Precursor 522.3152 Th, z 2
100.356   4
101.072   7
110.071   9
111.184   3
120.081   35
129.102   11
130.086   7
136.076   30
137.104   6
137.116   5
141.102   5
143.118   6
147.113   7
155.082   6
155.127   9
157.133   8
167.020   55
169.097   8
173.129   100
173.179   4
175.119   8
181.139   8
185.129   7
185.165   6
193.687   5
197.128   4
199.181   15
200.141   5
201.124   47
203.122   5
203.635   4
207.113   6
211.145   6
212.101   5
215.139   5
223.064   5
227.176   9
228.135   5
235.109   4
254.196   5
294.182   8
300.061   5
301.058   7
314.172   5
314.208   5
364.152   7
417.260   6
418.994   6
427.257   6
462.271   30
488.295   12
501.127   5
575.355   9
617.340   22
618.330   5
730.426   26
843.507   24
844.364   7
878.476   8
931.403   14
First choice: SLLLEAYVK[Label:13C(6)15N(2)]
Probability correct: 99%
Close rivals: -
Modified residues: a heavy SILAC label on K9; Formula: C43[13C]6H82N8[15N]2O14; Error: +0.4 ppm; Explained intensity: 49%; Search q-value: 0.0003; Protein match: CCR4-NOT transcription complex subunit 1 (CNOT1, A5YKK6); Residues: 1219-1227; Species: Homo sapiens; Observed mass: 1042.616 Da; Order not fixed by the main ion series: S1-L2
Peak identities:
100.356   4 (n/a)
101.072   7 (n/a)
110.071   9 (n/a)
111.184   3 (n/a)
120.081   35 (n/a)
129.102   11 (n/a)
130.086   7 (n/a)
136.076   30 (imm(Y))
137.104   6 (n/a)
137.116   5 (y1-H2O)
141.102   5 (n/a)
143.118   6 (n/a)
147.113   7 (n/a)
155.082   6 (n/a)
155.127   9 (y1)
157.133   8 (n/a)
167.020   55 (n/a)
169.097   8 (n/a)
173.129   100 (a2)
173.179   4 (n/a)
175.119   8 (n/a)
181.139   8 (n/a)
185.129   7 (n/a)
185.165   6 (n/a)
193.687   5 (n/a)
197.128   4 (n/a)
199.181   15 (int LL-CO)
200.141   5 (n/a)
201.124   47 (b2)
203.122   5 (n/a)
203.635   4 (n/a)
207.113   6 (int AY-CO)
211.145   6 (n/a)
212.101   5 (n/a)
215.139   5 (n/a)
223.064   5 (n/a)
227.176   9 (int LL)
228.135   5 (n/a)
235.109   4 (int AY)
254.196   5 (y2)
294.182   8 (n/a)
300.061   5 (n/a)
301.058   7 (n/a)
314.172   5 (int LEA)
314.208   5 (b3)
364.152   7 (int EAY)
417.260   6 (y3)
418.994   6 (n/a)
427.257   6 (int LLEA)
462.271   30 (n/a)
488.295   12 (y4)
501.127   5 (n/a)
575.355   9 (n/a)
617.340   22 (y5)
618.330   5 (n/a)
730.426   26 (y6)
843.507   24 (y7)
844.364   7 (n/a)
878.476   8 (n/a)
931.403   14 (n/a)

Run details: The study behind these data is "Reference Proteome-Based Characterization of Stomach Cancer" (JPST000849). The sample was taken from Homo sapiens. Sample details: strain: SNU-1; material: cells; health: stomach cancer; fraction: fraction 7. The digest was prepared with trypsin. Acquisition: HCD on Q Exactive.